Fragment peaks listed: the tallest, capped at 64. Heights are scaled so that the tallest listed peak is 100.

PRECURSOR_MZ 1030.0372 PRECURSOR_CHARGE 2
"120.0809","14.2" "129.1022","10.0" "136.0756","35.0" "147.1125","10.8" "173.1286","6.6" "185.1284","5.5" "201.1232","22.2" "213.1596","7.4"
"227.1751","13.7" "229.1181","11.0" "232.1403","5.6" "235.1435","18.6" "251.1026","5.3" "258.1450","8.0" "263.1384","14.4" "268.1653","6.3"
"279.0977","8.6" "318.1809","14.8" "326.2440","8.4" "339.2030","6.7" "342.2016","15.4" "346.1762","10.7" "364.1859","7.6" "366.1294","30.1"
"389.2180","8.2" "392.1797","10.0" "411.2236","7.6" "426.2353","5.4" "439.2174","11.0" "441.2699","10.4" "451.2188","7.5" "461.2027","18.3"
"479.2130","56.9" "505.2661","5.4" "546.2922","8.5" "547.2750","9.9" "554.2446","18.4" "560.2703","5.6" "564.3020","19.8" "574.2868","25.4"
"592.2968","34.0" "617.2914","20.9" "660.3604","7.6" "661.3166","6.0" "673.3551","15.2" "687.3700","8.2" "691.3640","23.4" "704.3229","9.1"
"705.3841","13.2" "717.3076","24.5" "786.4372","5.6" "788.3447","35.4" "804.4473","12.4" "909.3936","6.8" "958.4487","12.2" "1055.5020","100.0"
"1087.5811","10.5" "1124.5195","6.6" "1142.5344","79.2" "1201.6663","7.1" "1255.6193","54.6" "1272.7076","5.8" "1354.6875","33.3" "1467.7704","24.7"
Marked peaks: 147.1125 (y1), 439.2174 (y3), 554.2446 (y4), 717.3076 (y5), 788.3447 (y6), 958.4487 (y8), 1055.5020 (y9), 1142.5344 (y10), 1255.6193 (y11), 1354.6875 (y12), 1467.7704 (y13), 201.1232 (b2), 364.1859 (b3), 479.2130 (b4), 592.2968 (b5), 705.3841 (b6), 804.4473 (b7), 129.1022 (y1-H2O), 258.1450 (y2-H2O), 1124.5195 (y10-H2O), 346.1762 (b3-H2O), 461.2027 (b4-H2O), 574.2868 (b5-H2O), 687.3700 (b6-H2O), 786.4372 (b7-H2O), 173.1286 (a2), 451.2188 (a4), 564.3020 (a5), 185.1284 (int(IA)), 213.1596 (int(LV)), 227.1751 (int(IL)), 229.1181 (int(DI)), 251.1026 (int(SY)), 268.1653 (int(PGI)), 279.0977 (int(YD)), 326.2440 (int(ILV)), 339.2030 (int(PGIA)), 342.2016 (int(DIL)), 366.1294 (int(SYD)), 392.1797 (int(YDI)), 441.2699 (int(DILV)), 505.2661 (int(YDIL)), 617.2914 (int(PGIAYD)), 136.0756 (Imm-Y)
Likeliest peptide: ISYDILVLSPGIAYDYEK
Posterior probability: 0.50
Lower-ranked matches: LSYDILVLSPGIAYDYEK, 0.50
These differ only by I and L, which have the same mass.
Observed mass: 2058.060 Da

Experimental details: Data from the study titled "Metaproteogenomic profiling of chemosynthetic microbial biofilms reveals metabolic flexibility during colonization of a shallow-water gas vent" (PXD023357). The sample: organism: microbial mat metagenome (Epsilon- and Gammaproteobacteria); material: filamentous microbial biofilm; setting: shallow-water marine gas vent, about 3 m depth; extract: total protein, Laemmli buffer and urea, in-gel trypsin digest; method: label-free nanoLC-MS/MS, C18, Q Exactive HF, data-dependent acquisition. Proteins were cut into peptides with trypsin.